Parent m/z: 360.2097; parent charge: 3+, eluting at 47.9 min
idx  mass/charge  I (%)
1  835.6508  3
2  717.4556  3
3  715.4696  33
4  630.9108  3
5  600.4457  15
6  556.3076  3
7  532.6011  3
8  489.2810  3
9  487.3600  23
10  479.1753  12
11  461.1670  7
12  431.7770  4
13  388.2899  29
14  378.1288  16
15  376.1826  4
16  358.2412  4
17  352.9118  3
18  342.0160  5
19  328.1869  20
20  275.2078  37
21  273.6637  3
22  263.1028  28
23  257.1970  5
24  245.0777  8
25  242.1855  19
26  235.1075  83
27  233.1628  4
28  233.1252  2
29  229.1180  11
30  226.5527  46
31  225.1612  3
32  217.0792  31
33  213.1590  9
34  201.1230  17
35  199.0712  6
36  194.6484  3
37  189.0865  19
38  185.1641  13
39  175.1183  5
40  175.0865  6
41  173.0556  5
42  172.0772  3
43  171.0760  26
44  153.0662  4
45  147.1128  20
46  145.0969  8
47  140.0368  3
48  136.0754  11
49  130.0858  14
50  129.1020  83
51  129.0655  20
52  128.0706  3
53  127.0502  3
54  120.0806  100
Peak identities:
y(1) +K 147.1128
y(2) +K 275.2078
y(3) +I 388.2899
y(3)²⁺ 194.6484
y(4) +V 487.3600
y(5) +I 600.4457
y(6) +D 715.4696
y(6)²⁺ 358.2412
y(7)²⁺ +F 431.7770
y(8)²⁺ +D 489.2810
b(2) +TD 217.0792
b(4) +FD 479.1753
y(1)-H2O 129.1020
y(1)-NH3 130.0858
y(2)-H2O 257.1970
b(2)-H2O 199.0712
b(4)-H2O 461.1670
a(2) 189.0865
int IV-CO 185.1641
int DI-CO 201.1230
int IV 213.1590
int DI 229.1180
int DF-CO 235.1075
int IK 242.1855
int DF 263.1028
int DIV 328.1869
int DFD 378.1288
immonium F 120.0806
ID: TDFDIVIKK (99%)
PTMs: none
Elemental formula: C50H83N11O15
Monoisotopic mass: 1077.6070 Da
Precursor mass error: +0.2 ppm
Intensity explained: 78%
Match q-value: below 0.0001
Observed mass: 1077.607 Da

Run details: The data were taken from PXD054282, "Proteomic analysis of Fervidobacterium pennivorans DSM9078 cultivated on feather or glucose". Species of origin: Fervidobacterium pennivorans DSM 9078. Recorded for this sample: strain: DSM 9078; genome: CP003260. The proteins were cleaved with trypsin. Instrument of acquisition: Orbitrap Exploris 480.